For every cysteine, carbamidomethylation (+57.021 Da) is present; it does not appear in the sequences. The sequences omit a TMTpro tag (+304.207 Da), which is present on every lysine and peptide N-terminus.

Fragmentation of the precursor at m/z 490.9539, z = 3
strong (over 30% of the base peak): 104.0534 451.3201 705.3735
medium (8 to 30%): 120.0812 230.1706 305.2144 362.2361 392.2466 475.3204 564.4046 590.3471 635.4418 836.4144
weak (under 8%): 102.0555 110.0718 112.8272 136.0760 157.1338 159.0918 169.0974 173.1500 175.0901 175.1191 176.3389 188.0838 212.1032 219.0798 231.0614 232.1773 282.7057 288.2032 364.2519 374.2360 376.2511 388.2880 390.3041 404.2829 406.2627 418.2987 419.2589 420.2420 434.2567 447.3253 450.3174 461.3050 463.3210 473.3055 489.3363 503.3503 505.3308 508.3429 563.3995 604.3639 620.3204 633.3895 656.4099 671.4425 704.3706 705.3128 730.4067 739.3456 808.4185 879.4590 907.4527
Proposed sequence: GIDDMALK
Estimated confidence: 0.99
Cleavages seen: 7 of 7; Stretches of unproven order: none
Assignments: 451.3201 is y1, 564.4046 is y2, 282.7057 is y2^2, 635.4418 is y3, 362.2361 is b1, 475.3204 is b2, 590.3471 is b3, 705.3735 is b4, 836.4144 is b5, 907.4527 is b6, 447.3253 is a2, 808.4185 is a5, 879.4590 is a6, 231.0614 is DD internal, 104.0534 is imm. M, 305.2144 is cleaved tag

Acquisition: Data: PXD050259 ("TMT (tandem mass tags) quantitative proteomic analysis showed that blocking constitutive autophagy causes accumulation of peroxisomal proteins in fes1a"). Species of origin: Arabidopsis thaliana. Experimental condition: material: seedlings; medium: MS solid medium. The sample was digested using trypsin. Mass spectrometer: Q Exactive HF. Fragmentation method: HCD.